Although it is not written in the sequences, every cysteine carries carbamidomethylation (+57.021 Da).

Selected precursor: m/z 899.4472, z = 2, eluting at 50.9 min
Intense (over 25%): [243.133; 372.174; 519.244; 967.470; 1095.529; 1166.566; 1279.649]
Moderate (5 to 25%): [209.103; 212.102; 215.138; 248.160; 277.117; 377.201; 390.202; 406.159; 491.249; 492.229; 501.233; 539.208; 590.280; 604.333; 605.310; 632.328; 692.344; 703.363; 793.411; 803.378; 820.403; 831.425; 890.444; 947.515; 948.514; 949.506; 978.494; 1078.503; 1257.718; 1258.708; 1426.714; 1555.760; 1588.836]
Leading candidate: IEEFLAQFQSLDETK
Certainty: 0.99
Other possibilities: n/a
Mods: none | Mass error: -1.9 ppm | Share of listed intensity explained: 84% | Bonds covered: 12 of 14
Peak identities: 248.160 [y2 +TK]; 377.201 [y3 +E]; 492.229 [y4 +D]; 605.310 [y5 +L]; 692.344 [y6 +S]; 820.403 [y7 +Q]; 967.470 [y8 +F]; 1095.529 [y9 +Q]; 1166.566 [y10 +A]; 1279.649 [y11 +L]; 1426.714 [y12 +F]; 1555.760 [y13 +E]; 243.133 [b2 +IE]; 372.174 [b3 +E]; 519.244 [b4 +F]; 632.328 [b5 +L]; 703.363 [b6 +A]; 831.425 [b7 +Q]; 978.494 [b8 +F]; 803.378 [y7-NH3]; 1078.503 [y9-NH3]; 501.233 [b4-H2O]; 215.138 [a2]; 491.249 [a4]; 604.333 [a5]; 890.444 [precursor-H2O²⁺]; 277.117 [internal EF]; 390.202 [internal EFL]; 406.159 [internal EEF]

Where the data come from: The sample: run type: standard. The spectra were recorded with HCD fragmentation. Material: synthetic peptides.